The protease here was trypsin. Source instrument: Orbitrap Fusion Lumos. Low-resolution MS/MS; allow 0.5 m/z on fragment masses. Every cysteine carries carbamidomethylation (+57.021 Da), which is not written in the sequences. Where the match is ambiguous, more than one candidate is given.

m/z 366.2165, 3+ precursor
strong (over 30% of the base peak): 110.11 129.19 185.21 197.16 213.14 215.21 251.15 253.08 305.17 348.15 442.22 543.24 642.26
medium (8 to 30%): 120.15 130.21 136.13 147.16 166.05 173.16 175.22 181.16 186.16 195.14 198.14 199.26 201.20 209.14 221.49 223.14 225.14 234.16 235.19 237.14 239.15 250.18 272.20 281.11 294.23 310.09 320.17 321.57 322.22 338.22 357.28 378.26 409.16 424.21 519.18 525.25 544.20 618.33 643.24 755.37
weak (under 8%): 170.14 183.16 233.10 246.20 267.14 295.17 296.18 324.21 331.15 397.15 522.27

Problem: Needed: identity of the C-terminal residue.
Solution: That is lysine (K).

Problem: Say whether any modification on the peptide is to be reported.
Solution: No, none to report.

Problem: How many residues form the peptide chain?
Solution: 10 residues.

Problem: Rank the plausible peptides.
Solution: EIVLVTHASK (prob. 99%)

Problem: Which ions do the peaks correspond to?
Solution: y1 (147.16) | y2 (234.16) | y3 (305.17) | y4 (442.22) | y5 (543.24) | y5++ (272.20) | y6 (642.26) | y6++ (321.57) | y7 (755.37) | y7++ (378.26) | b7++ (397.15) | y4-H2O (424.21) | b2-H2O (225.14) | b3-H2O (324.21) | a2 or y6+++ (215.21) | imm. H (110.11) | y5 iso1 (544.20) | y6 iso1 (643.24)

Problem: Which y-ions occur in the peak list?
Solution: y1, y2, y3, y4, y5, y6 and y7.